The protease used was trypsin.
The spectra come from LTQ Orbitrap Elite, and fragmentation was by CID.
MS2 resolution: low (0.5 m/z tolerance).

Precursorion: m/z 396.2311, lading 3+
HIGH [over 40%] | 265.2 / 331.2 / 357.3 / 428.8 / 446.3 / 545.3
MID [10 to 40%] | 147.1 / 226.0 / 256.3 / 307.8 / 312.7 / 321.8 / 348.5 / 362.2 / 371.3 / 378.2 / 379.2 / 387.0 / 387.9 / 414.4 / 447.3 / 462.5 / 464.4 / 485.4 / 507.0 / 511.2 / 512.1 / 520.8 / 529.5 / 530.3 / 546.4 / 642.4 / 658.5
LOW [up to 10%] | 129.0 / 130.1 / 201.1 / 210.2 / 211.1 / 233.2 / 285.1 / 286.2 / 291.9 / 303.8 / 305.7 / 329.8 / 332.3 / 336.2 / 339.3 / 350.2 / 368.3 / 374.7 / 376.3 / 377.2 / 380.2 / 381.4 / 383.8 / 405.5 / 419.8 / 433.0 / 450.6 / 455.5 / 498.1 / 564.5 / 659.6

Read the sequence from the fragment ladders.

For precursor m/z 396.2311 and charge 3+: neutral mass 1185.671 Da.

y-ion ladder, read starting at the C-terminus, from H2O plus a proton (19.018):
y1 147.1: +128.1 = K/Q
y3 331.2: +184.1 = a gap that fits A + L/I, or P + S (order open)
y4 446.3: +115.1 = D
y5 545.3: +99.0 = V
y6 658.5: +113.2 = L/I
Beyond the last y ion, up to the whole peptide (MH+): 528.2 = unidentified residues

Reading the b ions from the N-terminus, with a proton (1.007) as the start:
b2 285.1: +284.1 = a gap that fits F + H, or H + M(+15.99), or K/Q + R (order open)
b3 414.4: +129.3 = E
b5 642.4: +228.0 = a gap that fits D + L/I, or E + V, or M + P, or N + N (order open)

From b 414.4, y 658.5 and the neutral mass: 114.8 = D

What the steps support is {284.1}EDLVD{184.1}(K/Q); they leave the rest open. L is written for L/I.

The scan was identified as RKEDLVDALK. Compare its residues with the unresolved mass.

284.1: RK, 284.196 by calculation
184.1: AL, 184.121 by calculation
The whole peptide comes to 1185.672 Da, against 1185.671 measured.

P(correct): 0.99
Peak identities:
y(4)	446.3
b(4)++	265.2
b(7)++	428.8
y(5)	545.3
y(3)	331.2
b(8)++	464.4
y(6)	658.5
b(5)++	321.8
b(6)++	371.3
b(9)++	520.8
b(3)	414.4
b(5)-H2O++	312.7
y(4) M+1	447.3
y(1)	147.1
b(4)-H2O	511.2
y(5) M+1	546.4
b(6)-H2O++	362.2
b(5)	642.4
b(7)-H2O++	419.8
a(1) or y(1)-H2O	129.0
y(6)++	329.8
b(2)	285.1
y(6) M+1	659.6